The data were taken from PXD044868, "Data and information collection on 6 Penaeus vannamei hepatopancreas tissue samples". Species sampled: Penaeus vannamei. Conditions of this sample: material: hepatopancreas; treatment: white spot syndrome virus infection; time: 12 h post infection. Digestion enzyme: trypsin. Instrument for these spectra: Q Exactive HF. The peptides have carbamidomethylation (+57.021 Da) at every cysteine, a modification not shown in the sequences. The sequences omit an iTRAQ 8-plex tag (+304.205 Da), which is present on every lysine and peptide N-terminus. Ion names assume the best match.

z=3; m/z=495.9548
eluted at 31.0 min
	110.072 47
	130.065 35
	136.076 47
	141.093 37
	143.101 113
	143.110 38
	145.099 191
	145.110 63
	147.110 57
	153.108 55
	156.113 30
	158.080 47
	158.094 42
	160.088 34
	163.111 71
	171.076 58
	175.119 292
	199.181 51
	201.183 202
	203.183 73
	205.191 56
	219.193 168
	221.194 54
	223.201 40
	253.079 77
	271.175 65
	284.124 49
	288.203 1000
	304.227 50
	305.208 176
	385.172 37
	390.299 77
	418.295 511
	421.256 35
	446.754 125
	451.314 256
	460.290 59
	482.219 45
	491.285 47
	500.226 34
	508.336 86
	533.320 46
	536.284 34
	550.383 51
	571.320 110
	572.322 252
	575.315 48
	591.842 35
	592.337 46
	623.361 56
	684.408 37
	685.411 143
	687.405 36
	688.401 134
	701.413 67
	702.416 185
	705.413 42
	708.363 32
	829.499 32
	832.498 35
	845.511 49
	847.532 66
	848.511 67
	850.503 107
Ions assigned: y1 +K = 451.314 | y2 +V = 550.383 | b1 +W = 491.285 | b2 +T = 592.337
Call: WTDGTAVK, 0.90
Modified residues: only the fixed ones | Intensity explained: 6% | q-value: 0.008 | Measured neutral mass: 1484.843 Da | Order not fixed by the main ion series: D3-A6